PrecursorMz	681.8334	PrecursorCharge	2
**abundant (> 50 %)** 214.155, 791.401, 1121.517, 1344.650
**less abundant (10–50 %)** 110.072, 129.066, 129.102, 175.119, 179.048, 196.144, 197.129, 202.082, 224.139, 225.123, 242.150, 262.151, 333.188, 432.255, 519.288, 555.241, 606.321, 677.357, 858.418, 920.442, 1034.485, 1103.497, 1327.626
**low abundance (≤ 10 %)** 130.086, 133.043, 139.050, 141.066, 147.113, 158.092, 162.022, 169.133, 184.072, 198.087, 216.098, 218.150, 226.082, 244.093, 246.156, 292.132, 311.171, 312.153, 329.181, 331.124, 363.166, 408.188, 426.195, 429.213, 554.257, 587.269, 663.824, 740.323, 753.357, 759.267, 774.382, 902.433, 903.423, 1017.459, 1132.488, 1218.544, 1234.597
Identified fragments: 158.092 (y1-NH3), 175.119 (y1), 184.072 (int SN-H2O), 202.082 (int SN), 214.155 (a2), 216.098 (int NE-CO), 224.139 (b2-H2O), 225.123 (b2-NH3), 226.082 (int NE-H2O), 242.150 (b2), 244.093 (int NE), 262.151 (y2), 311.171 (b3-H2O), 312.153 (b3-NH3), 329.181 (b3), 331.124 (int SNE), 333.188 (y3), 426.195 (b4-NH3), 432.255 (y4), 519.288 (y5), 554.257 (b5-H2O), 555.241 (b5-NH3), 606.321 (y6), 677.357 (y7), 740.323 (b7-NH3), 791.401 (y8), 902.433 (y9-H2O), 903.423 (y9-NH3), 920.442 (y9), 1017.459 (y10-NH3), 1034.485 (y10), 1103.497 (y11-H2O), 1121.517 (y11), 1234.597 (y12)
Candidate peptides:
- QLSNENASSVASR, 99%
Elemental formula: C53H91N19O23
Error: -0.9 ppm
Bond coverage: 12 of 12

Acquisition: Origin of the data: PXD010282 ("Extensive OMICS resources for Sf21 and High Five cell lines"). Species in the dataset: Spodoptera frugiperda and Trichoplusia ni. Sample details: strain: Sf21; material: cells; extract: tryptic peptides, high pH reversed-phase prefractionated; method: MaxQuant Andromeda peak list, HCD FTMS. The enzyme used for digestion was trypsin. Where isotope peaks gave a fragment's charge, it was converted to its singly charged m/z.